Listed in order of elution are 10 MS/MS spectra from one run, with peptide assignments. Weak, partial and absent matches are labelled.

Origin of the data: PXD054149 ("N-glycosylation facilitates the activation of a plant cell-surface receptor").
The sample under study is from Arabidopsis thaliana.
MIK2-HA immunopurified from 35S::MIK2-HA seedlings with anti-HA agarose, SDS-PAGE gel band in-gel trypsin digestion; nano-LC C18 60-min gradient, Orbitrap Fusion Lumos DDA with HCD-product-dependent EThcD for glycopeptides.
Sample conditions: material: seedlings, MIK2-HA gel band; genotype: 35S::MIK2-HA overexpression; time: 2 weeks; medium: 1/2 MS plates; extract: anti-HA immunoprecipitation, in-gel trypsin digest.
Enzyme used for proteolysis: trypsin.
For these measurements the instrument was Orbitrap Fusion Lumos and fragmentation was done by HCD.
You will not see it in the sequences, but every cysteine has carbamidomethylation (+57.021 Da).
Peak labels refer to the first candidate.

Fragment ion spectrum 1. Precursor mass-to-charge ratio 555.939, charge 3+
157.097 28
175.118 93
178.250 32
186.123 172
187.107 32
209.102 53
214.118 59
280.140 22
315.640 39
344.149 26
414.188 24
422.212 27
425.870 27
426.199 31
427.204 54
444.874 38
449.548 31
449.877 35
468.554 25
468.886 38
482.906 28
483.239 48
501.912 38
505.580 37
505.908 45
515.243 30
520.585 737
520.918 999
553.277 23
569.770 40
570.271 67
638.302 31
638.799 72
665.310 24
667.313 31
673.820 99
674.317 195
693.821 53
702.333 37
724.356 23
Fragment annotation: no assignments
Likeliest peptide: none found

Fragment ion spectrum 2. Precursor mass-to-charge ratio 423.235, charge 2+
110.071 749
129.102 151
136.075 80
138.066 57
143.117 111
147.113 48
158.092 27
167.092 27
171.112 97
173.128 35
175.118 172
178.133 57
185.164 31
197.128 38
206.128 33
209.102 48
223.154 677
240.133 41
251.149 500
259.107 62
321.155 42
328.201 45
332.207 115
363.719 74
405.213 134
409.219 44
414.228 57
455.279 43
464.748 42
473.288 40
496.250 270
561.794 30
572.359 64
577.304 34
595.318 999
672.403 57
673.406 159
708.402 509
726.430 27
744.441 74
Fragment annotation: 175.118 [y1 +R], 409.219 [y3 +AY], 496.250 [y4 +S], 595.318 [y5 +V], 708.402 [y6 +L], 251.149 [b2 +HL], 158.092 [y1-NH3], 321.155 [y2-NH3], 577.304 [y5-H2O], 332.207 [b3-H2O], 223.154 [a2], 414.228 [p-H2O^2+], 110.071 [immonium H], 136.075 [immonium Y]
Likeliest peptide: HLVSAYR (90%)
Modified residues: none
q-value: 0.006
Order not fixed by the main ion series: A5-Y6

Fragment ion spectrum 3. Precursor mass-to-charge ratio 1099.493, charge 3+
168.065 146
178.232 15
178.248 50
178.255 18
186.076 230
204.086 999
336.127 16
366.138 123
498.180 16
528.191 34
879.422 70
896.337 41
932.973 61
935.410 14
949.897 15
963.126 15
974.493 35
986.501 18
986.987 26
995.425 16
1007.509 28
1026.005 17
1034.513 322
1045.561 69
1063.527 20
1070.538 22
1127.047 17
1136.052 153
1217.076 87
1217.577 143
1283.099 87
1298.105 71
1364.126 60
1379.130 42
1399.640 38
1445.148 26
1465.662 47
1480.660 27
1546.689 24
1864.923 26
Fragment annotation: no assignments
Likeliest peptide: no peptide assigned

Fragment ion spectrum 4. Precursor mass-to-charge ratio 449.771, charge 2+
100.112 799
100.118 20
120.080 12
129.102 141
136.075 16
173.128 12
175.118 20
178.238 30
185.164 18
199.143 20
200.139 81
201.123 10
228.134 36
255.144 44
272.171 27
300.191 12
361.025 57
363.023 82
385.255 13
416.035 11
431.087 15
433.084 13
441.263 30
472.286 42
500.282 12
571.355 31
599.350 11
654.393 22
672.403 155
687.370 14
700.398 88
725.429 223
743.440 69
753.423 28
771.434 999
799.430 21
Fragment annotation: 175.118 [y1 +R], 272.171 [y2 +P], 385.255 [y3 +I], 500.282 [y4 +D], 599.350 [y5 +V], 300.191 [b3 +VIS], 255.144 [y2-NH3], 185.164 [a2]
Likeliest peptide: VISVDIPR (90%)
Modified residues: none
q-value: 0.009
Order not fixed by the main ion series: V1-S3

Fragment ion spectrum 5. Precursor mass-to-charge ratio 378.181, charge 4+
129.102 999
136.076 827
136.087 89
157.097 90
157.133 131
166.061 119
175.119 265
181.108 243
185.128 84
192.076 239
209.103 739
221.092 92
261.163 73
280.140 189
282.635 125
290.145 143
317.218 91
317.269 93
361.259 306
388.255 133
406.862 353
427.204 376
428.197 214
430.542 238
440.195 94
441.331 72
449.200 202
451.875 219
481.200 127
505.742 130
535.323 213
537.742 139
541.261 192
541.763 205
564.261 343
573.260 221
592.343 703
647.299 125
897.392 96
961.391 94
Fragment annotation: 175.119 [y1 +R], 290.145 [y2 +D], 427.204 [y3 +H], 564.261 [y4 +H], 282.635 [y4^2+], 961.391 [y7 +SYM[Oxidation]], 481.200 [y7^2+], 537.742 [y8^2+ +L], 573.260 [y9^2+ +A], 428.197 [y10^3+ +H], 451.875 [y11^3+ +A], 157.097 [b2 +GV], 647.299 [y5-CH4SO], 897.392 [y7-CH4SO], 449.200 [y7-CH4SO^2+], 505.742 [y8-CH4SO^2+], 541.261 [y9-CH4SO^2+], 129.102 [a2], 157.133 [internal-AL-CO], 181.108 [internal-AH-CO], 185.128 [internal-AL], 209.103 [internal-AH], 280.140 [internal-AHA], 136.076 [immonium Y], 541.763 [y9-CH4SO^2+ 13C]
Likeliest peptide: GVAHALSYM[Oxidation]HHDR (99%)
Modified residues: oxidation on M9
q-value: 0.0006
Order not fixed by the main ion series: G1-V2, S7-M9

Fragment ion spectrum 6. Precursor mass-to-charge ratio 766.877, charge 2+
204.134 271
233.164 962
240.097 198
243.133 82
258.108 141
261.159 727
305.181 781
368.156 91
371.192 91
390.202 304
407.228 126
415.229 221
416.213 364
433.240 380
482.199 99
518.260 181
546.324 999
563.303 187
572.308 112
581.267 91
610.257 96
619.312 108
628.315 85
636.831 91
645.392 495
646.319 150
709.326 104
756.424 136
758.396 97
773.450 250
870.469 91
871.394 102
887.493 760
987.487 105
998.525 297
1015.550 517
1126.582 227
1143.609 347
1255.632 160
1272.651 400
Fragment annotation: no assignments
Likeliest peptide: no confident match

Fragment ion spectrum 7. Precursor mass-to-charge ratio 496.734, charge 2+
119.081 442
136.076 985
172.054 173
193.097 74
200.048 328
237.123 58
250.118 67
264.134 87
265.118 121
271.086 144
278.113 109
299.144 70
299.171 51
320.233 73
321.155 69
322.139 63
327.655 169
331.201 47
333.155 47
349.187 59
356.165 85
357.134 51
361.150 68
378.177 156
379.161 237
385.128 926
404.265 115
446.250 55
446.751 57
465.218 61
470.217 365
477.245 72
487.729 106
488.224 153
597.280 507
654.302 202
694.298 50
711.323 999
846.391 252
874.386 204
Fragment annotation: no assignments
Likeliest peptide: none found

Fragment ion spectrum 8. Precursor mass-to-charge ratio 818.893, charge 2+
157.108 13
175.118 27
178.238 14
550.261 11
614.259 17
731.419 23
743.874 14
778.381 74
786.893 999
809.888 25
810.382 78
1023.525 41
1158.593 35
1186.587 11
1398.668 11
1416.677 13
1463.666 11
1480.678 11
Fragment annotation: 175.118 [y1 +R], 614.259 [y4 +YM[Oxidation]E], 1480.678 [y11], 731.419 [b6], 1023.525 [b8 +YE], 1186.587 [b9 +Y], 157.108 [y1-H2O], 550.261 [y4-CH4SO], 1416.677 [y11-CH4SO], 1398.668 [b11-CH4SO], 1158.593 [a9], 786.893 [p-CH4SO^2+], 809.888 [p-H2O^2+], 810.382 [p-NH3^2+]
Likeliest peptide: RNTFLVYEYM[Oxidation]ER (90%)
Modified residues: oxidation on M10
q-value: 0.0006
Order not fixed by the main ion series: N2-V6, Y7-E8, M10-E11

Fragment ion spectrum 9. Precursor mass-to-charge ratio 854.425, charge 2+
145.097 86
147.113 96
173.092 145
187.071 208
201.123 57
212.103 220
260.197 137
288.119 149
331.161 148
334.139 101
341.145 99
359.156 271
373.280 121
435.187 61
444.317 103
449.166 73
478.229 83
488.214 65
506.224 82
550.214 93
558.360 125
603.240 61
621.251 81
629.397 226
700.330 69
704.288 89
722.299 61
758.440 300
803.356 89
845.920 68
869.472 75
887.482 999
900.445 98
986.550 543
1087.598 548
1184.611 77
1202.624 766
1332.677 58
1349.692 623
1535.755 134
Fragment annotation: no assignments
Likeliest peptide: no reliable match

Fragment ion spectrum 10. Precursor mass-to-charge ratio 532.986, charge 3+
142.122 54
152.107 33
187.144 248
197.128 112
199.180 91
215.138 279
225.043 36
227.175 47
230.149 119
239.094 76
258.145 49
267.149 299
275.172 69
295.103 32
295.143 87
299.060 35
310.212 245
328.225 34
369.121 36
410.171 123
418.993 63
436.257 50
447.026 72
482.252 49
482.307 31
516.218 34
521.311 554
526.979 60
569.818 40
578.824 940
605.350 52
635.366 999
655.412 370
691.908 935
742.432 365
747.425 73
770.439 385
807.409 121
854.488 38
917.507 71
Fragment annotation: 436.257 [y8^2+], 521.311 [y10^2+ +GI], 578.824 [y11^2+ +D], 635.366 [y12^2+ +L], 691.908 [y13^2+ +I], 742.432 [y14^2+ +T], 215.138 [b2 +LT], 328.225 [b3 +I], 854.488 [y8-NH3], 569.818 [y11-H2O^2+], 197.128 [b2-H2O], 310.212 [b3-H2O], 187.144 [a2], 526.979 [p-H2O^3+], 199.180 [internal-IL-CO], 227.175 [internal-IL], 258.145 [internal-GIS]
Likeliest peptide: LTILDGISGVIRPSR (90%)
Modified residues: none
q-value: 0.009
Order not fixed by the main ion series: G6-I7, S8-R15
Probable co-eluting peptide: FFDPLGLAGK, 2+, precursor 532.79. Ions: 275.172 [y3], 295.143 [b2], 410.171 [b3], 655.412 [y7], 770.439 [y8], 917.507 [y9]